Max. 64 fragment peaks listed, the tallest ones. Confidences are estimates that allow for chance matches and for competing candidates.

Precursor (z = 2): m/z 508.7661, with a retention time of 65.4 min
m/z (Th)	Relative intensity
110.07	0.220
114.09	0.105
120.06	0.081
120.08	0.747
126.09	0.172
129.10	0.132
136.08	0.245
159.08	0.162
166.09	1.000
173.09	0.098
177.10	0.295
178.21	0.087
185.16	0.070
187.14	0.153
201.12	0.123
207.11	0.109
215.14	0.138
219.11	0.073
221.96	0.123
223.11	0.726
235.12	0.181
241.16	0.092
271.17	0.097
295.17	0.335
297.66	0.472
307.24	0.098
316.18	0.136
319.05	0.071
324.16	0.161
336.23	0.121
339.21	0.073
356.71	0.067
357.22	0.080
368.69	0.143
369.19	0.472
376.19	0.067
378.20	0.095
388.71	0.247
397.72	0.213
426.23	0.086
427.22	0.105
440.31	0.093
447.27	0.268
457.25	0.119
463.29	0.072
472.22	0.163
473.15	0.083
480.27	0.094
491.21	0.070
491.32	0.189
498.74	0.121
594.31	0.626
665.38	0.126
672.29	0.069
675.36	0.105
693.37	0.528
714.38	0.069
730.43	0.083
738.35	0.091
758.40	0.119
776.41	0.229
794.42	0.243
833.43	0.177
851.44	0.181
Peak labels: y1+ at 166.09, y2+ at 223.11, y3+ at 324.16, b2+ at 235.12, b4+ at 447.27, b5+ at 594.31, b5++ at 297.66, b6+ at 693.37, b7+ at 794.42, b7++ at 397.72, b8+ at 851.44, b8++ at 426.23, b3-H2O+ at 316.18, b6-H2O+ at 675.36, b7-CH4SO+ at 730.43, b7-H2O+ at 776.41, b7-H2O++ at 388.71, b8-H2O+ at 833.43, a6+ at 665.38, TG internal at 159.08, VT internal at 201.12, PVLM(ox) internal at 457.25, imm H at 110.07, imm F at 120.08
Possible sequences:
#1 HPVLM(ox)VTGF (99%)
Calculated monoisotopic mass: 1015.5161 Da; Mass error: +1.5 ppm; Bonds covered: 6 of 8; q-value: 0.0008; Protein: Plasma membrane ascorbate-dependent reductase CYBRD1 (CYBRD1, Q53TN4); Species: Homo sapiens; Measured neutral mass: 1015.518 Da

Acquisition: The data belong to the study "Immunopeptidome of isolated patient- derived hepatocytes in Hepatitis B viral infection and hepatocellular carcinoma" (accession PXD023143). The sample under study is from Homo sapiens. Recorded for this sample: extract: HLA-I bound peptides (immunoprecipitation). Which protease was used? None; the peptides were measured undigested. Instrument = Orbitrap Fusion Lumos; fragmentation = HCD.